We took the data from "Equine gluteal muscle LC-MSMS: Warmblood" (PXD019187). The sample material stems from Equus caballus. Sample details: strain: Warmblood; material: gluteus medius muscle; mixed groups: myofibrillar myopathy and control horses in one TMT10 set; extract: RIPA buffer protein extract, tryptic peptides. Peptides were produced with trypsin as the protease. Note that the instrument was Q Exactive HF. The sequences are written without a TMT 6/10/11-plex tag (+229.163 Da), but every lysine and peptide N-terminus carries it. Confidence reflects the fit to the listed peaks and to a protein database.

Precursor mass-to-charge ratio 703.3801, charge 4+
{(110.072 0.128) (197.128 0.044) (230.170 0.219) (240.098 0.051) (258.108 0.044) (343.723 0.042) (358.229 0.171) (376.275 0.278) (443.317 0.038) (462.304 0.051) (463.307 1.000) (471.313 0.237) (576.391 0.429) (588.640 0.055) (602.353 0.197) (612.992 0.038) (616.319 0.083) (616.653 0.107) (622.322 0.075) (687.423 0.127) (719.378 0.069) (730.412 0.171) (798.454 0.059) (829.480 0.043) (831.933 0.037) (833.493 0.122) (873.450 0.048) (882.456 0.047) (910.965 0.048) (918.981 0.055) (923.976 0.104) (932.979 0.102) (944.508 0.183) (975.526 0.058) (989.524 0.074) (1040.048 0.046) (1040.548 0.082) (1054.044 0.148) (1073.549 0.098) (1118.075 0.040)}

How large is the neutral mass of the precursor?
2809.491 Da, calculated as (m/z − 1.00728) × 4.

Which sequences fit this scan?
QIMQVDEHARPQTTLEQLSK - very high

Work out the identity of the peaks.
  110.07 imm H
  230.17 tag ion
  240.10 internal-EQ-H2O
  258.11 internal-EQ
  343.72 y4-H2O(2+)
  358.23 b1
  376.28 y1
  443.32 a2
  463.31 y2
  471.31 b2
  576.39 y3
  588.64 b13(3+)
  602.35 b3
  622.32 b14(3+)
  719.38 b10(2+)
  730.41 b4
  829.48 b5
  831.93 b12(2+)
  833.49 y5
  873.45 b13-H2O(2+)
  882.46 b13(2+)
  923.98 b14-H2O(2+)
  932.98 b14(2+)
  944.51 b6
  989.52 b15(2+)
  1054.04 b16(2+)
  1073.55 b7
  1118.08 b17(2+)

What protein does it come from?
Mitochondrial 3-ketoacyl-CoA thiolase-like protein (ACAA2, K9K2H8), residues 215 to 234.

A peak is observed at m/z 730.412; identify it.
m/z 730.412, ion b4, the first 4 residues (QIMQ), charge 1+.

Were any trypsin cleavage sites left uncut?
Zero missed sites.